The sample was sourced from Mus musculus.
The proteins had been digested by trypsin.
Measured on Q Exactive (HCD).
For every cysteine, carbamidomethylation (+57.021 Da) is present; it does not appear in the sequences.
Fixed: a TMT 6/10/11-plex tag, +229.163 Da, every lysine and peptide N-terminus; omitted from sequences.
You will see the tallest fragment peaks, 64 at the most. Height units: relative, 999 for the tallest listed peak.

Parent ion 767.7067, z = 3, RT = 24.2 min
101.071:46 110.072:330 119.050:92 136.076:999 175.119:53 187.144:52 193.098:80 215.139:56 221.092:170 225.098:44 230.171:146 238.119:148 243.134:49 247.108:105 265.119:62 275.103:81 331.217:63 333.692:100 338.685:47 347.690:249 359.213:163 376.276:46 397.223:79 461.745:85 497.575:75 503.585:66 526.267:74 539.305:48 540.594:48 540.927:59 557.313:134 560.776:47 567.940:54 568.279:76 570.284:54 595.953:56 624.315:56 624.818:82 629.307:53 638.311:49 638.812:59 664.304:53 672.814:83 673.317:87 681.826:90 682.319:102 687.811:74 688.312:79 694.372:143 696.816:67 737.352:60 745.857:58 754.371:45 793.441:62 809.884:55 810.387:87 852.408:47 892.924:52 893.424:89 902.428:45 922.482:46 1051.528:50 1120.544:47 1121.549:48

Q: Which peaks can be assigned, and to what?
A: b1 359.213, b3 557.313, b4 694.372, b4²⁺ 347.690, b5 793.441, b5²⁺ 397.223, b6 922.482, b6²⁺ 461.745, b7 1051.528, b7²⁺ 526.267, b9²⁺ 638.311, b10²⁺ 681.826, b11²⁺ 745.857, b12²⁺ 809.884, y2-H2O 221.092, b3-H2O 539.305, b4-H2O²⁺ 338.685, b8-H2O 1120.544, b8-H2O²⁺ 560.776, b9-H2O²⁺ 629.307, b14-NH3²⁺ 902.428, a1 331.217, int(TL-CO) 187.144, int(TL) 215.139, int(SH) 225.098, int(LE) 243.134, Q immonium 101.071, H immonium 110.072, Y immonium 136.076, intact tag 230.171, b9²⁺ M+1 638.812, b12²⁺ M+1 810.387, b8-H2O M+1 1121.549

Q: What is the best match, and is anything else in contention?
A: EPTHVEESHSQQTTLEYG
Reliability: strong

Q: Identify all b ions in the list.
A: b1, b3, b4, b5, b6, b7, b9, b10, b11 and b12.

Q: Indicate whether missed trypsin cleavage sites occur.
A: Missed cleavages: none.

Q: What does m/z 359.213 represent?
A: Ion b1 is the peak at m/z 359.213: the first residue (E), charge 1+.